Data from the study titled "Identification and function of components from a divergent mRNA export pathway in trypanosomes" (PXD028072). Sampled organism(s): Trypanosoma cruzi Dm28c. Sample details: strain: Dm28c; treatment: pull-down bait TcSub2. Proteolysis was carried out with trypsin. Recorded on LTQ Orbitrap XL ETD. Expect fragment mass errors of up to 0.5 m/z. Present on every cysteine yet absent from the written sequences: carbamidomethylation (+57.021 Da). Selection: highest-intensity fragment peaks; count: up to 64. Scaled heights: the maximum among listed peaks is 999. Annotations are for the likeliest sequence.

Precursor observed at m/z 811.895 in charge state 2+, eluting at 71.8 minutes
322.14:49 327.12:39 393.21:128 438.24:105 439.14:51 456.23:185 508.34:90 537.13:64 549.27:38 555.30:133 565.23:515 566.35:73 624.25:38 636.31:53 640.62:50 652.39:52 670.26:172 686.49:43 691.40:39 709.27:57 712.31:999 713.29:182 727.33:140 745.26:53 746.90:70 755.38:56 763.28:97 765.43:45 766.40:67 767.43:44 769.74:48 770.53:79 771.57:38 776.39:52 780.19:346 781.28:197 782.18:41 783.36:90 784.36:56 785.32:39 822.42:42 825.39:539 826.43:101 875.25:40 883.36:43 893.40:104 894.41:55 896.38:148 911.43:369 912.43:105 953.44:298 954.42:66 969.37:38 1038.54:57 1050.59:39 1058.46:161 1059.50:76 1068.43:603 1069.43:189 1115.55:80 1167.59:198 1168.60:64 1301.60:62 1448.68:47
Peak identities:
322.14  y(2)+
393.21  y(3)+
508.34  y(4)+
565.23  y(5)+
712.31  y(6)+
825.39  y(7)+
896.38  y(8)+
953.44  y(9)+
1068.43  y(10)+
1167.59  y(11)+
327.12  b(3)+
456.23  b(4)+
555.30  b(5)+
670.26  b(6)+
727.33  b(7)+
911.43  b(9)+
1058.46  b(10)+
1115.55  b(11)+
1301.60  b(13)+
1448.68  b(14)+
1050.59  y(10)-H2O+
438.24  b(4)-H2O+
652.39  b(6)-H2O+
709.27  b(7)-H2O+
893.40  b(9)-H2O+
566.35  y(5)+ 13C
713.29  y(6)+ 13C
826.43  y(7)+ 13C
912.43  b(9)+ 13C
954.42  y(9)+ 13C
1059.50  b(10)+ 13C
1069.43  y(10)+ 13C
1168.60  y(11)+ 13C
Peptide matches:
* [+42.0106]-LGNEVDGAIFGDAFR (40%)
Neutral mass: 1621.775 Da